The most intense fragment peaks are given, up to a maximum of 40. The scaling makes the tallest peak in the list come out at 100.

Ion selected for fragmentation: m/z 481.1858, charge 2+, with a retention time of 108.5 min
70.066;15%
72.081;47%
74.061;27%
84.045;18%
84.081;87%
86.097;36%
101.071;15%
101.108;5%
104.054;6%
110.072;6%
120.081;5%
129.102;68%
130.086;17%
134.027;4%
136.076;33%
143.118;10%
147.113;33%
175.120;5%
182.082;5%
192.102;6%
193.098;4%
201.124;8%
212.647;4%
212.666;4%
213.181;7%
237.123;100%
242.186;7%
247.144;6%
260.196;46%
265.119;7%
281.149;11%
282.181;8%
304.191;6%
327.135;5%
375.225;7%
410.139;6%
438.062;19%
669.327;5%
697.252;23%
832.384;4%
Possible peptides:
1. TYC[+58.0055]C[+58.0055]DLK	0.99
Modified residues: carboxymethylation on C3 and carboxymethylation on C4
Formula: C39H60N8O16S2
Error: +0.2 ppm
Backbone bonds with an ion: 4 of 6
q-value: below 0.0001
Organism: Callithrix jacchus
Order not shown by the fragments: T1-Y2
Peak labels: 74.061 [a1], 84.081 [Imm-K-NH3], 86.097 [Imm-L/I], 101.108 [Imm-K], 129.102 [y1-H2O], 130.086 [y1-NH3], 136.076 [Imm-Y], 147.113 [y1], 237.123 [a2], 242.186 [y2-H2O], 260.196 [y2], 265.119 [b2], 375.225 [y3], 438.062 [internal C[+58.0055]C[+58.0055]D], 697.252 [y5]

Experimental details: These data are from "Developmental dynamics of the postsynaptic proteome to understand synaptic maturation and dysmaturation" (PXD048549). The study covers Callithrix jacchus and Mus musculus. Recorded for this sample: health: normal; time: adult; extract: postsynaptic density fraction. Digestion of the proteins employed trypsin. Run on Q Exactive HF-X, fragmented with HCD.